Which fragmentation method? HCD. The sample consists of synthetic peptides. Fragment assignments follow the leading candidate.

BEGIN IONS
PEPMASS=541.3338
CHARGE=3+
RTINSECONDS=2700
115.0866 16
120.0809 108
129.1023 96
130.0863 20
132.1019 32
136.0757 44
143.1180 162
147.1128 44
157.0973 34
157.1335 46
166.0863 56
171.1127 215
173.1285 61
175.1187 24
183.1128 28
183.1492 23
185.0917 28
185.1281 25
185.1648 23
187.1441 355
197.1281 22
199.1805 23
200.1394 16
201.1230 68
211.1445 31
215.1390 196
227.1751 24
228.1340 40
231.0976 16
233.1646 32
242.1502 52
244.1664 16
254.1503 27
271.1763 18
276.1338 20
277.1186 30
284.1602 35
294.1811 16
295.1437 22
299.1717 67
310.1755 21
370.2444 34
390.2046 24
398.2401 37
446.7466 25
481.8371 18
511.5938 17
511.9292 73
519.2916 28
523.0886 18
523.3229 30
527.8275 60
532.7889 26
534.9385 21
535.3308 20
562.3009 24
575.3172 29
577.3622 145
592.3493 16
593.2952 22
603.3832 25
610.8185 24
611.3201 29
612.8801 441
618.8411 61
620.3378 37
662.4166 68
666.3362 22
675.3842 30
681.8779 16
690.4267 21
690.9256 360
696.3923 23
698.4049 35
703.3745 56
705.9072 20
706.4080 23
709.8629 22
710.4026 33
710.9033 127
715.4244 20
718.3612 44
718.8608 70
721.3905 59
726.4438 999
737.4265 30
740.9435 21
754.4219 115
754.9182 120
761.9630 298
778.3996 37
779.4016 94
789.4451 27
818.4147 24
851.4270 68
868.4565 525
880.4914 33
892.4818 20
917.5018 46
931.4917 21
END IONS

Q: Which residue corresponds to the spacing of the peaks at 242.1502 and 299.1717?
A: Between the peaks lies a gap of 57.0215, matching glycine (G), for which the residue mass is 57.0215.

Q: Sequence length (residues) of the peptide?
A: Peptide length = 17 residues.

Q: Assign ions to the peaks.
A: 175.1187 = y1 +R | 527.8275 = y10²⁺ | 577.3622 = y11²⁺ +V | 612.8801 = y12²⁺ +A | 662.4166 = y13²⁺ +V | 690.9256 = y14²⁺ +G | 726.4438 = y15²⁺ +A | 761.9630 = y16²⁺ +A | 171.1127 = b2 +VA | 242.1502 = b3 +A | 299.1717 = b4 +G | 398.2401 = b5 +V | 271.1763 = y2-NH3 | 143.1180 = a2 | 370.2444 = a5 | 535.3308 = p-H2O³⁺ | 129.1023 = int(GV-CO) | 157.0973 = int(GV) | 157.1335 = int(AL-CO) | 185.1281 = int(AL) | 199.1805 = int(LL-CO) | 227.1751 = int(LL) | 228.1340 = int(AGV)

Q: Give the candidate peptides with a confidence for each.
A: VAAGVAVVARGAQALLR
P(correct): 99%

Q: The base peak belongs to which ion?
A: That peak, m/z 726.4438, is y15²⁺: the last 15 residues (AGVAVVARGAQALLR), charge 2+.

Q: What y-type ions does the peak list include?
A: y1, y10, y11, y12, y13, y14, y15 and y16.

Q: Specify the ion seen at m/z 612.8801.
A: The m/z 612.8801 peak is y12²⁺, meaning the last 12 residues (AVVARGAQALLR), charge 2+.